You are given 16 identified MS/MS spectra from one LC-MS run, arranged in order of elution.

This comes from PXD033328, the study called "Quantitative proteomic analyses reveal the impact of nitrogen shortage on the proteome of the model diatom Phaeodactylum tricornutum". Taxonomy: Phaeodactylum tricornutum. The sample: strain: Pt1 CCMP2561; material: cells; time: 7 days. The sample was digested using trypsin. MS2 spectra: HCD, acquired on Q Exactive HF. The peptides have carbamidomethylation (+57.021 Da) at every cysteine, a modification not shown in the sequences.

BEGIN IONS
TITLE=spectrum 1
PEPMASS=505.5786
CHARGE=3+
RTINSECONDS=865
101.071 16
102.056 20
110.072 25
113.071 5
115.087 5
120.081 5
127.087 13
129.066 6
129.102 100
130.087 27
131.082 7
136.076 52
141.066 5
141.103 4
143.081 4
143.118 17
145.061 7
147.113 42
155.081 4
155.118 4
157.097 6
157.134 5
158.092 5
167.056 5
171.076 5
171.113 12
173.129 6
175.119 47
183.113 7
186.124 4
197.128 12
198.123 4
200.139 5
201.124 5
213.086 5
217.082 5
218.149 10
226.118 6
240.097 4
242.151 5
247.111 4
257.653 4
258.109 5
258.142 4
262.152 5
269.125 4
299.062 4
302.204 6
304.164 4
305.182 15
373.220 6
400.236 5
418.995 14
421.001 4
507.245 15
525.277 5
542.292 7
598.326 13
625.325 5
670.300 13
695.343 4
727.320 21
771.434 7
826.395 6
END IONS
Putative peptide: GKQEVM[Oxidation]VGYSDSAK
Confidence: very high
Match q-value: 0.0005
Precursor neutral mass: 1513.714 Da
Annotated peaks:
147.113 → y(1)
218.149 → y(2)
305.182 → y(3)
507.245 → y(5)
670.300 → y(6)
727.320 → y(7)
826.395 → y(8)
186.124 → b(2)
542.292 → b(5)
129.102 → y(1)-H2O
130.087 → y(1)-NH3
200.139 → y(2)-H2O
201.124 → y(2)-NH3
625.325 → b(6)-CH4SO
101.071 → imm Q
102.056 → imm E
136.076 → imm Y

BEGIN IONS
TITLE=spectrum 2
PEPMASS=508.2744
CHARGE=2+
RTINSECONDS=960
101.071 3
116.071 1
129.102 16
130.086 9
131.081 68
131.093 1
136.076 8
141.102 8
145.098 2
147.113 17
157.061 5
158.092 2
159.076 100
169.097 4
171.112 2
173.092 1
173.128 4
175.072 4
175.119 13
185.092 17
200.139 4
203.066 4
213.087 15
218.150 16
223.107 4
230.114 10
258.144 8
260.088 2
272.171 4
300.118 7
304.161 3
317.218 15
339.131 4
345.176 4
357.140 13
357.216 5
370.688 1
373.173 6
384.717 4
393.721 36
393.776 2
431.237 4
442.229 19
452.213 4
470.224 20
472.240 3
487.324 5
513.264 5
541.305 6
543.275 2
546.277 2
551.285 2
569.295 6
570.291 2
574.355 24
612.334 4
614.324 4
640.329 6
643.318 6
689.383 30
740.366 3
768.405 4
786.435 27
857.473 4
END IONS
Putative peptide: SAAPDSGIVAK
Confidence: very high
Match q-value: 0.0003
Precursor neutral mass: 1014.534 Da
Annotated peaks:
147.113 → y(1)
218.150 → y(2)
317.218 → y(3)
487.324 → y(5)
574.355 → y(6)
689.383 → y(7)
786.435 → y(8)
393.721 → y(8)++
857.473 → y(9)
159.076 → b(2)
230.114 → b(3)
129.102 → y(1)-H2O
130.086 → y(1)-NH3
200.139 → y(2)-H2O
384.717 → y(8)-H2O++
131.081 → a(2)
141.102 → int(AP-CO)
169.097 → int(AP)
171.112 → int(GI)
175.072 → int(DS-CO)
185.092 → int(PD-CO)
203.066 → int(DS)
213.087 → int(PD)
258.144 → int(SGI)
260.088 → int(DSG)
300.118 → int(PDS)
357.140 → int(PDSG)
357.216 → int(SGIV)
373.173 → int(DSGI)
470.224 → int(PDSGI)
569.295 → int(PDSGIV)

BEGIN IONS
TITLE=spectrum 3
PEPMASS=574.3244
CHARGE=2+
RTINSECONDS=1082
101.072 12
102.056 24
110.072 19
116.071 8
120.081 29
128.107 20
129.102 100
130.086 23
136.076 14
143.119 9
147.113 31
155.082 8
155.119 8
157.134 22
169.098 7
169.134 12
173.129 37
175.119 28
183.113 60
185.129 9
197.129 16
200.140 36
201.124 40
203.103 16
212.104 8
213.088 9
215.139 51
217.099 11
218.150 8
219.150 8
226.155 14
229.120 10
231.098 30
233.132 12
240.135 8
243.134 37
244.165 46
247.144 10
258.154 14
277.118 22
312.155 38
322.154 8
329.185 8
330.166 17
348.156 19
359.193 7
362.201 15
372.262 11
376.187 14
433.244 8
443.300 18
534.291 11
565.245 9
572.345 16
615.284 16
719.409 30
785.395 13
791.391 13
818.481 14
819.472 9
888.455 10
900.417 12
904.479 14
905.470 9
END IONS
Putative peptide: VTEVFEAKPK
Confidence: very high
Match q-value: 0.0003
Precursor neutral mass: 1146.634 Da
Annotated peaks:
147.113 → y(1)
244.165 → y(2)
372.262 → y(3)
443.300 → y(4)
572.345 → y(5)
719.409 → y(6)
818.481 → y(7)
201.124 → b(2)
330.166 → b(3)
904.479 → b(8)
129.102 → y(1)-H2O
130.086 → y(1)-NH3
226.155 → y(2)-H2O
183.113 → b(2)-H2O
312.155 → b(3)-H2O
173.129 → a(2)
329.185 → int(EAK)
348.156 → int(FEA)
376.187 → int(EVF)
102.056 → imm E
120.081 → imm F
Probably co-isolated: IELEQTASQK, charge 2, m/z 573.80; its peaks: b(2) 243.134, y(3) 362.201, y(4) 433.244, y(5) 534.291, y(7) 791.391

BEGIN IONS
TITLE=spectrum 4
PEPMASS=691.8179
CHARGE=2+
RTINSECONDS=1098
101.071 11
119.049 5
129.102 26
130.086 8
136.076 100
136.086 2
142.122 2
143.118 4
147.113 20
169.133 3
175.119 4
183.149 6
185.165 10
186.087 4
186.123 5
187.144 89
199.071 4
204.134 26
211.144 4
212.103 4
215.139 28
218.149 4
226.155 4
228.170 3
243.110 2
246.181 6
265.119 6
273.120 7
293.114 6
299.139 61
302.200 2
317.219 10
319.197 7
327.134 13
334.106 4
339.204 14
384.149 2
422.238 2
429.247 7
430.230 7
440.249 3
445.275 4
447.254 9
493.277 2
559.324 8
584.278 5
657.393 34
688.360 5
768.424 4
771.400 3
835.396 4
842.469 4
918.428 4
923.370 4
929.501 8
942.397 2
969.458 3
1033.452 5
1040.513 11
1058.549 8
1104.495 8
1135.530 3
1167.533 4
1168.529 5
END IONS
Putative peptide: TLADM[Oxidation]M[Oxidation]ENQLGK
Confidence: very high
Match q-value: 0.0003
Precursor neutral mass: 1381.621 Da
Annotated peaks:
147.113 → y(1)
204.134 → y(2)
317.219 → y(3)
445.275 → y(4)
559.324 → y(5)
688.360 → y(6)
835.396 → y(7)
215.139 → b(2)
129.102 → y(1)-H2O
130.086 → y(1)-NH3
186.123 → y(2)-H2O
771.400 → y(7)-CH4SO
918.428 → y(8)-CH4SO
1104.495 → y(10)-CH4SO
187.144 → a(2)
334.106 → int(ADM[Oxidation])
101.071 → imm Q

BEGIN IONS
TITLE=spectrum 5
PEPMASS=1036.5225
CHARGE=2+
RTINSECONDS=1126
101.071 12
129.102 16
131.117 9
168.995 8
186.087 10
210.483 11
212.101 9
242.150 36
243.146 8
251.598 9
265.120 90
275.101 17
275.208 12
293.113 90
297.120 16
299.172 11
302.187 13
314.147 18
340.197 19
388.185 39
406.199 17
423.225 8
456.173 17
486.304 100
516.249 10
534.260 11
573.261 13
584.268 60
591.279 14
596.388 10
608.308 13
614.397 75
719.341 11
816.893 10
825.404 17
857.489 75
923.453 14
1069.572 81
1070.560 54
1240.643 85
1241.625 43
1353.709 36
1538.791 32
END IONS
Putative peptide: EYLQGQIGNPDGADKPNKK
Confidence: very high
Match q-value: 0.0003
Precursor neutral mass: 2071.030 Da
Annotated peaks:
275.208 → y(2)
486.304 → y(4)
614.397 → y(5)
857.489 → y(8)
1069.572 → y(10)
1240.643 → y(12)
1353.709 → y(13)
1538.791 → y(15)
293.113 → b(2)
406.199 → b(3)
534.260 → b(4)
591.279 → b(5)
719.341 → b(6)
129.102 → y(1)-H2O
825.404 → y(16)-NH3++
275.101 → b(2)-H2O
388.185 → b(3)-H2O
516.249 → b(4)-H2O
573.261 → b(5)-H2O
265.120 → a(2)
186.087 → int(QG)
242.150 → int(LQ)
243.146 → int(NK)
299.172 → int(LQG)
314.147 → int(QGQ)
340.197 → int(KPN)
456.173 → int(PDGAD)
584.268 → int(PDGADK)
101.071 → imm Q

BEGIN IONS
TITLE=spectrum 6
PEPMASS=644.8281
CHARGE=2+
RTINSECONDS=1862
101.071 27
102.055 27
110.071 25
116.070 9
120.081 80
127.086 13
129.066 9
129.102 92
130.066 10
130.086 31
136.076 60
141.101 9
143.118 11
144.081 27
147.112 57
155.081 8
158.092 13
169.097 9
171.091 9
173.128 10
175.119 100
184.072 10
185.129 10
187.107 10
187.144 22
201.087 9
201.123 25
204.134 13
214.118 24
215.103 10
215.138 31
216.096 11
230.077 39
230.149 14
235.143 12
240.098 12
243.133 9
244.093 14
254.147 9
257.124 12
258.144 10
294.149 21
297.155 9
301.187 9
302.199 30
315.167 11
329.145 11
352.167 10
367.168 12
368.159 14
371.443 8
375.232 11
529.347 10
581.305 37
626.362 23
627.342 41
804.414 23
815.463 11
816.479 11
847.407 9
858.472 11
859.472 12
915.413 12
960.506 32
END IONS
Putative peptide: NDVGVTNVDSIR
Confidence: high
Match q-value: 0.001
Precursor neutral mass: 1287.642 Da
Annotated peaks:
175.119 → y(1)
375.232 → y(3)
804.414 → y(7)
960.506 → y(9)
230.077 → b(2)
329.145 → b(3)
158.092 → y(1)-NH3
368.159 → b(4)-H2O

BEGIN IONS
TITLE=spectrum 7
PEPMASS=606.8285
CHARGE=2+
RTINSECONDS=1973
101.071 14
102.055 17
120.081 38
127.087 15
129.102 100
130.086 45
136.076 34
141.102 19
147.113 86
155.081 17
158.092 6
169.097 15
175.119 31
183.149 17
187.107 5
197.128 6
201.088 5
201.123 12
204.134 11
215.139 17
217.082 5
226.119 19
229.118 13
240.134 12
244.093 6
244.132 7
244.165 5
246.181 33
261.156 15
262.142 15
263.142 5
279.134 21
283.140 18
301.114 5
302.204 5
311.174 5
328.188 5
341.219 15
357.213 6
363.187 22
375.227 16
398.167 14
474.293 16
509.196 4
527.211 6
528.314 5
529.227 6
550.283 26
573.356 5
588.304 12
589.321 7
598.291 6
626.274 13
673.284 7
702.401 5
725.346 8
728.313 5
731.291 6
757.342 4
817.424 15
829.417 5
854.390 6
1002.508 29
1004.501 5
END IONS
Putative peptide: LPGQDEVVEVK
Confidence: very high
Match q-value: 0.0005
Precursor neutral mass: 1211.642 Da
Annotated peaks:
147.113 → y(1)
246.181 → y(2)
375.227 → y(3)
474.293 → y(4)
573.356 → y(5)
702.401 → y(6)
817.424 → y(7)
1002.508 → y(9)
550.283 → y(10)++
129.102 → y(1)-H2O
130.086 → y(1)-NH3
357.213 → y(3)-H2O
183.149 → a(2)
283.140 → int(PGQ)
301.114 → int(GQD)
328.188 → int(EVV)
398.167 → int(PGQD)
527.211 → int(PGQDE)
626.274 → int(PGQDEV)
101.071 → imm Q
102.055 → imm E

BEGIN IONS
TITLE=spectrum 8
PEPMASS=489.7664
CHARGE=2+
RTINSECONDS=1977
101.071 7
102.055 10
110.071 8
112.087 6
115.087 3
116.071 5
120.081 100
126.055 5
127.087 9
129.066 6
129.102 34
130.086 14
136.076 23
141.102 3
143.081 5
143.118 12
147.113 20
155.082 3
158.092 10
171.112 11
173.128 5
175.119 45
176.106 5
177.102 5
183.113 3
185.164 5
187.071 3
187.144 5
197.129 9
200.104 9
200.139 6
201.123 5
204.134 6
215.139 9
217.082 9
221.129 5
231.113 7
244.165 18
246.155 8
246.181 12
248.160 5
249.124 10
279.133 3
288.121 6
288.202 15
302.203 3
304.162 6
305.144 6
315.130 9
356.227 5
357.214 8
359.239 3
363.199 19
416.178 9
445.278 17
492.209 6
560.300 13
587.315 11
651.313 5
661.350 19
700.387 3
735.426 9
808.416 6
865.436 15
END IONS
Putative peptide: LGFTDAQVK
Confidence: very high
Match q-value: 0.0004
Precursor neutral mass: 977.518 Da
Annotated peaks:
147.113 → y(1)
246.181 → y(2)
445.278 → y(4)
560.300 → y(5)
661.350 → y(6)
808.416 → y(7)
865.436 → y(8)
171.112 → b(2)
129.102 → y(1)-H2O
130.086 → y(1)-NH3
356.227 → y(3)-H2O
357.214 → y(3)-NH3
143.118 → a(2)
288.121 → int(TDA)
315.130 → int(DAQ)
416.178 → int(TDAQ)
101.071 → imm Q
120.081 → imm F

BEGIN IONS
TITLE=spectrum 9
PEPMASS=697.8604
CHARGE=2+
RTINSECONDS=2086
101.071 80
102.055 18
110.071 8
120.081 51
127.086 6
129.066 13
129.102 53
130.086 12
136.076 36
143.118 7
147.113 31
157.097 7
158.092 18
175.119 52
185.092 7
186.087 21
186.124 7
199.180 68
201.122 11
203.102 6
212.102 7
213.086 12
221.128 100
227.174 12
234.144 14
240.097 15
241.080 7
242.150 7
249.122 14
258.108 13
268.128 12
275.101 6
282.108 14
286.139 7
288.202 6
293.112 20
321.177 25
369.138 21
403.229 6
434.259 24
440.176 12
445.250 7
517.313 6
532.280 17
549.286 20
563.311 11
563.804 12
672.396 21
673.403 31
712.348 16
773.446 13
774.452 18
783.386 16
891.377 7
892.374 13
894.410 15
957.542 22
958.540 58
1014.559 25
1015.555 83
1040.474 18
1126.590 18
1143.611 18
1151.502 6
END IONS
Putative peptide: LIQEQAYDLSSK
Confidence: very high
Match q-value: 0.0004
Precursor neutral mass: 1393.706 Da
Annotated peaks:
147.113 → y(1)
234.144 → y(2)
321.177 → y(3)
434.259 → y(4)
549.286 → y(5)
712.348 → y(6)
783.386 → y(7)
227.174 → b(2)
129.102 → y(1)-H2O
130.086 → y(1)-NH3
894.410 → y(8)-NH3
199.180 → a(2)
101.071 → imm Q
102.055 → imm E
136.076 → imm Y

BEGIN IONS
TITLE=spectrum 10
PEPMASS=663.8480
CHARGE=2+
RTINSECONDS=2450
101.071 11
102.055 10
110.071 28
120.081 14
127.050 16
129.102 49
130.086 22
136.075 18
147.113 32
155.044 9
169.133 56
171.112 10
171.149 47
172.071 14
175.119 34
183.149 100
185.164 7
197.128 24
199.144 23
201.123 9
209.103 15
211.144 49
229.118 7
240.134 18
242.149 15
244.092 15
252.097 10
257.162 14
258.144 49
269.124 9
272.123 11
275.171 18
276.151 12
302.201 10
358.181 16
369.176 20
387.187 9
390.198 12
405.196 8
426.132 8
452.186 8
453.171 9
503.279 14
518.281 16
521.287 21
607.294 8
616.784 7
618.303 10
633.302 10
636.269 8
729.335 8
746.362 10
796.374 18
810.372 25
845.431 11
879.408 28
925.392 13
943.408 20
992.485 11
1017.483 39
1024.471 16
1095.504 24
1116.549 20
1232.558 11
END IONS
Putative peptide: LPVGDVQDLDQK
Confidence: very high
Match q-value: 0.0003
Precursor neutral mass: 1325.681 Da
Annotated peaks:
147.113 → y(1)
275.171 → y(2)
390.198 → y(3)
503.279 → y(4)
618.303 → y(5)
746.362 → y(6)
845.431 → y(7)
1017.483 → y(9)
1116.549 → y(10)
211.144 → b(2)
129.102 → y(1)-H2O
130.086 → y(1)-NH3
257.162 → y(2)-H2O
258.144 → y(2)-NH3
729.335 → y(6)-NH3
183.149 → a(2)
272.123 → int(VGD)
369.176 → int(PVGD)
101.071 → imm Q

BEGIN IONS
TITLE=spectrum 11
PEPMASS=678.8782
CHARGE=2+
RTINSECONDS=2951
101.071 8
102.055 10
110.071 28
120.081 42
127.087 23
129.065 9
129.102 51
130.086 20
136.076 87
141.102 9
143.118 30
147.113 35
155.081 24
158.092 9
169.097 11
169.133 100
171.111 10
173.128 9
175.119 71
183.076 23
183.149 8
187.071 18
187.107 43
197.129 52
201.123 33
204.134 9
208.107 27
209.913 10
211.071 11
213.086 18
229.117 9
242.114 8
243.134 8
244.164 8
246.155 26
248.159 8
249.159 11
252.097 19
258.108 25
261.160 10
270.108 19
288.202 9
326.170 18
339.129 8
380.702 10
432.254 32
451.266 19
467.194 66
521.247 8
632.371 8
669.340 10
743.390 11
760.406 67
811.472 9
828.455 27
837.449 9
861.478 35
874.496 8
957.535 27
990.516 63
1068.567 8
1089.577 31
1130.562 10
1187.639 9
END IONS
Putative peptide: GIPVETSQIGSIR
Confidence: very high
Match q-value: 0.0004
Precursor neutral mass: 1355.742 Da
Annotated peaks:
175.119 → y(1)
288.202 → y(2)
432.254 → y(4)
861.478 → y(8)
990.516 → y(9)
1089.577 → y(10)
171.111 → b(2)
158.092 → y(1)-NH3
743.390 → y(7)-NH3
143.118 → a(2)
326.170 → int(PVE)
101.071 → imm Q
102.055 → imm E

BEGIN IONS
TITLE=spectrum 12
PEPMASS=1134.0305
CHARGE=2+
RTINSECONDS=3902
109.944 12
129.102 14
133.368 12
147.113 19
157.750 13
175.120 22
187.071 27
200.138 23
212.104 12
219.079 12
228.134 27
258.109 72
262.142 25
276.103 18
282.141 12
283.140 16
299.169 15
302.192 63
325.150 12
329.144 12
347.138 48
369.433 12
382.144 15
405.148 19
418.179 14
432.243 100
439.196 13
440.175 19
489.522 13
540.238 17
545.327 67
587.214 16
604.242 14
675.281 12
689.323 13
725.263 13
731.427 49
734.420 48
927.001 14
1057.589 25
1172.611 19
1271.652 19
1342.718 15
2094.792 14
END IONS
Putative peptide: GEAM[Oxidation]QAAADAVDSGM[Oxidation]VSVIGLDK
Confidence: high
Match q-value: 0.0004
Precursor neutral mass: 2266.046 Da
Annotated peaks:
147.113 → y(1)
262.142 → y(2)
432.243 → y(4)
545.327 → y(5)
731.427 → y(7)
187.071 → b(2)
258.109 → b(3)
405.148 → b(4)
604.242 → b(6)
675.281 → b(7)
129.102 → y(1)-H2O
1057.589 → y(11)-CH4SO
1172.611 → y(12)-CH4SO
1342.718 → y(14)-CH4SO
587.214 → b(6)-NH3
219.079 → int(AM[Oxidation])
276.103 → int(M[Oxidation]Q)
329.144 → int(AAAD)
347.138 → int(AM[Oxidation]Q)
418.179 → int(AM[Oxidation]QA)

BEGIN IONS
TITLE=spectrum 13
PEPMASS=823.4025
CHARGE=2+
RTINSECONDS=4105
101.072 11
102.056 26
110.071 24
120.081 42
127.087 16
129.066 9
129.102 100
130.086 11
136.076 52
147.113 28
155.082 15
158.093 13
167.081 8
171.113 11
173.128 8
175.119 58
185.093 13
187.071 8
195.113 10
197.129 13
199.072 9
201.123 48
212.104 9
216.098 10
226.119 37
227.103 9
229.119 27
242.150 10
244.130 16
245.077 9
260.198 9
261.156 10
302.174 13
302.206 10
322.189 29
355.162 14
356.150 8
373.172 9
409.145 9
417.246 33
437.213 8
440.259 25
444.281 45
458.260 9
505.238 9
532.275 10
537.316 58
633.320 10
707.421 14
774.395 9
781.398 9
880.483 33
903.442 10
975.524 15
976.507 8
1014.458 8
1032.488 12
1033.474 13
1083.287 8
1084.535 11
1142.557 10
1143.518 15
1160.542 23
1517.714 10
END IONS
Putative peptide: KDEIQEEIEDLER
Confidence: very high
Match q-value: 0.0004
Precursor neutral mass: 1644.790 Da
Annotated peaks:
175.119 → y(1)
417.246 → y(3)
532.275 → y(4)
774.395 → y(6)
903.442 → y(7)
1032.488 → y(8)
1160.542 → y(9)
1517.714 → y(12)
244.130 → b(2)
373.172 → b(3)
158.093 → y(1)-NH3
1143.518 → y(9)-NH3
226.119 → b(2)-H2O
227.103 → b(2)-NH3
355.162 → b(3)-H2O
356.150 → b(3)-NH3
101.072 → imm Q
102.056 → imm E

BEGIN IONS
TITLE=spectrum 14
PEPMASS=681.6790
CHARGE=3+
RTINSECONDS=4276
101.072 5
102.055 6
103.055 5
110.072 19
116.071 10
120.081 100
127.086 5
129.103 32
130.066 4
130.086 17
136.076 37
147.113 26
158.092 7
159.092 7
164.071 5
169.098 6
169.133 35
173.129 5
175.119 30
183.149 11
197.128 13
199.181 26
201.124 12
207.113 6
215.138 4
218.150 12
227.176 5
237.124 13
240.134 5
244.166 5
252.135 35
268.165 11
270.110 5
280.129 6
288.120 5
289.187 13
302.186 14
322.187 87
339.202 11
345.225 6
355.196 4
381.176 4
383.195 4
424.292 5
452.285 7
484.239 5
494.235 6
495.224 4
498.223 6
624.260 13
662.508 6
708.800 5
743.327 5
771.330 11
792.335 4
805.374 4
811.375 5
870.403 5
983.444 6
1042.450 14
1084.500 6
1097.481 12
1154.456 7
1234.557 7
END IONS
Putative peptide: LLPVTDAVHEYCNEIAAK
Confidence: high
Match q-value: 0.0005
Precursor neutral mass: 2042.015 Da
Annotated peaks:
147.113 → y(1)
218.150 → y(2)
289.187 → y(3)
805.374 → y(7)
1097.481 → y(9)
1234.557 → y(10)
227.176 → b(2)
129.103 → y(1)-H2O
130.086 → y(1)-NH3
201.124 → y(2)-NH3
199.181 → a(2)
270.110 → int(TDA-H2O)
288.120 → int(TDA)
484.239 → int(PVTDA)
102.055 → imm E
110.072 → imm H
136.076 → imm Y

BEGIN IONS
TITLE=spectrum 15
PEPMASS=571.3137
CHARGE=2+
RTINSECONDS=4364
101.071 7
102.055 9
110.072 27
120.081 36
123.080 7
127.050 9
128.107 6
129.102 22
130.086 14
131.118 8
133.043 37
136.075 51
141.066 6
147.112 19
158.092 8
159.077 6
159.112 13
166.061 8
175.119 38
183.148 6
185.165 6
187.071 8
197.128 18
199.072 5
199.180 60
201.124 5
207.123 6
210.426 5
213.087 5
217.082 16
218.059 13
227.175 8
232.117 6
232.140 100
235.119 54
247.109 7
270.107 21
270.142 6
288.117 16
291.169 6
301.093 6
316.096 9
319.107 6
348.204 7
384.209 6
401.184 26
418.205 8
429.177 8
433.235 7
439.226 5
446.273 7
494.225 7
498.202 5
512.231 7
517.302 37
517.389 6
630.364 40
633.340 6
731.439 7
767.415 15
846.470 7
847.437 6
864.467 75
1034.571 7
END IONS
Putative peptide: [Gln->pyro-Glu]-QIADTLATVAR
Confidence: high
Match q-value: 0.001
Precursor neutral mass: 1140.613 Da
Annotated peaks:
175.119 → y(1)
446.273 → y(4)
517.302 → y(5)
731.439 → y(7)
846.470 → y(8)
512.231 → b(5)
158.092 → y(1)-NH3
494.225 → b(5)-H2O
197.128 → a(2)
101.071 → imm Q

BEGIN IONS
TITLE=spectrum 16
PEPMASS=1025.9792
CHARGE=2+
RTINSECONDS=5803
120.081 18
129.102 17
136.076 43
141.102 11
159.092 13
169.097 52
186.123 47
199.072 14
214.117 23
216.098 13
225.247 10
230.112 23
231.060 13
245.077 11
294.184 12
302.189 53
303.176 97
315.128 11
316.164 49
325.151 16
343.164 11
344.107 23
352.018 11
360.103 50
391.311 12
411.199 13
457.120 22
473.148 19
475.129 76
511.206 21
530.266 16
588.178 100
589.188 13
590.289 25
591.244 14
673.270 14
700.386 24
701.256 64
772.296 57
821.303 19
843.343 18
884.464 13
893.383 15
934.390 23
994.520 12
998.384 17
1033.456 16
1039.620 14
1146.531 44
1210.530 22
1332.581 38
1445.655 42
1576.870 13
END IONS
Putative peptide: NVNTILADAVM[Oxidation]GMDTADQR
Confidence: high
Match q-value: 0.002
Precursor neutral mass: 2049.944 Da
Annotated peaks:
303.176 → y(2)
590.289 → y(5)
893.383 → y(8)
1210.530 → y(11)
214.117 → b(2)
1332.581 → y(13)-CH4SO
411.199 → b(4)-H2O
994.520 → b(10)-NH3
186.123 → a(2)